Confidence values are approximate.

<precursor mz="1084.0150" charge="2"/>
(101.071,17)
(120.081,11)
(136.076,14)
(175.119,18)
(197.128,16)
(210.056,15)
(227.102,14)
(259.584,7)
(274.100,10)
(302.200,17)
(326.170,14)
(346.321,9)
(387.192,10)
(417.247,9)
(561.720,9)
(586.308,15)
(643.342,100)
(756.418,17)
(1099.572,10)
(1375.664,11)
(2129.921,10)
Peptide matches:
#1 LTQASGSM[+15.9949]EFEDVLPELER | good, 90%
Modified residues: oxidation on M8; Chemical formula: C92H147N23O35S; Theoretical neutral mass: 2166.0151 Da; Explained intensity: 67%; Cleavages seen: 6 of 18; Organism: Phaeodactylum tricornutum; Order not fixed by the main ion series: L1-M8, E9-F10, E11-V13, P15-E16, L17-E18
Fragment annotation: 101.071 (Q immonium), 120.081 (F immonium), 175.119 (y1), 197.128 (b2-H2O), 227.102 (internal PE), 326.170 (b3-NH3), 417.247 (y3), 643.342 (y5), 756.418 (y6), 1099.572 (y9), 1375.664 (y11)

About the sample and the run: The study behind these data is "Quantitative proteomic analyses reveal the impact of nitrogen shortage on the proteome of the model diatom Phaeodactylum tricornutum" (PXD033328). Organism: Phaeodactylum tricornutum. Sample details: strain: Pt1 CCMP2561; material: cells; time: 7 days. Protein digestion was performed with trypsin. Measured on Q Exactive HF (HCD).